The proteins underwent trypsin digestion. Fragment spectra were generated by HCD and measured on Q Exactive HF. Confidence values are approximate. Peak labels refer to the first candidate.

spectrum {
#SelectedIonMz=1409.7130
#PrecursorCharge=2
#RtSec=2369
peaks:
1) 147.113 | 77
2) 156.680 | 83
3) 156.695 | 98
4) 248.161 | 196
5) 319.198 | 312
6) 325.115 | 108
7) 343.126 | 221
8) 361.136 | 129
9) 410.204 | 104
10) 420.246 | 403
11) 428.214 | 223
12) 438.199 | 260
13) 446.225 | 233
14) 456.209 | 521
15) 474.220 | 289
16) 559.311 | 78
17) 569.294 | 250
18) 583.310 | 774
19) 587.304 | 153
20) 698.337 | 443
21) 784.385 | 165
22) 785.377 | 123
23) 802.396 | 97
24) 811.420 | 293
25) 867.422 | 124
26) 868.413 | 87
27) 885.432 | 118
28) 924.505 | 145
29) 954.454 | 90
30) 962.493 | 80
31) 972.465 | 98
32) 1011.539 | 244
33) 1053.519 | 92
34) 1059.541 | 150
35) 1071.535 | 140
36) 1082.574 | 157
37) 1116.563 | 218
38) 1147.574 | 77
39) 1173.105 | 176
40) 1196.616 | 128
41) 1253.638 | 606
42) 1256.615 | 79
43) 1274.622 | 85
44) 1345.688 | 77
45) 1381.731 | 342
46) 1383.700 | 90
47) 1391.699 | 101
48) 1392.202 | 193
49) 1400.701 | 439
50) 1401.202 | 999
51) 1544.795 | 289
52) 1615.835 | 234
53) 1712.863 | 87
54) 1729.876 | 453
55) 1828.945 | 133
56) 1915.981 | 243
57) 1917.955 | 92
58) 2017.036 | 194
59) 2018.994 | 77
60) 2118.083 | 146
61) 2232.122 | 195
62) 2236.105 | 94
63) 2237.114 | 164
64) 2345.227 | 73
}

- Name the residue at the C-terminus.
  Lysine (K)

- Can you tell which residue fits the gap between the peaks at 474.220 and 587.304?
  The gap equals 113.084 and corresponds to leucine or isoleucine (L/I), which has a residue mass of 113.084.

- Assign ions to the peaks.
  147.113 y(1)+ +K, 248.161 y(2)+ +T, 319.198 y(3)+ +A, 420.246 y(4)+ +T, 583.310 y(5)+ +Y, 698.337 y(6)+ +D, 811.420 y(7)+ +L, 924.505 y(8)+ +L, 1011.539 y(9)+ +S, 1082.574 y(10)+ +A, 1196.616 y(11)+ +N, 1253.638 y(12)+ +G, 1381.731 y(13)+ +K, 1544.795 y(14)+ +Y, 1615.835 y(15)+ +A, 1729.876 y(16)+ +N, 1828.945 y(17)+ +V, 1915.981 y(18)+ +S, 2017.036 y(19)+ +T, 2118.083 y(20)+ +T, 1059.541 y(20)++, 2232.122 y(21)+ +N, 1116.563 y(21)++, 1173.105 y(22)++ +I, 361.136 b(4)+, 474.220 b(5)+ +I, 587.304 b(6)+ +I, 802.396 b(8)+ +NT, 1274.622 b(13)+, 2236.105 b(22)+, 1712.863 y(16)-NH3+, 343.126 b(4)-H2O+, 456.209 b(5)-H2O+, 569.294 b(6)-H2O+, 784.385 b(8)-H2O+, 885.432 b(9)-H2O+, 972.465 b(10)-H2O+, 1071.535 b(11)-H2O+, 1256.615 b(13)-H2O+, 446.225 a(5)+, 559.311 a(6)+, 1400.701 prec-H2O++, 1401.202 prec-NH3++, 2237.114 b(22)+ isotope

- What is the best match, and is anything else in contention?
  - EGSSIINTTSVNAYKGNASLLDYTATK (near certain)

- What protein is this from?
  NADPH-dependent aldehyde reductase 1, chloroplastic (ChlADR1, Q9FZ42), residues 170 to 196; number of other genes with the same peptide: 2.

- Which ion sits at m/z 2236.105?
  Assignment for m/z 2236.105: b(22)+, i.e. the first 22 residues (EGSSIINTTSVNAYKGNASLLD), charge 1+.

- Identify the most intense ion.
  The identity of the m/z 1401.202 peak is prec-NH3++: the whole peptide after loss of ammonia.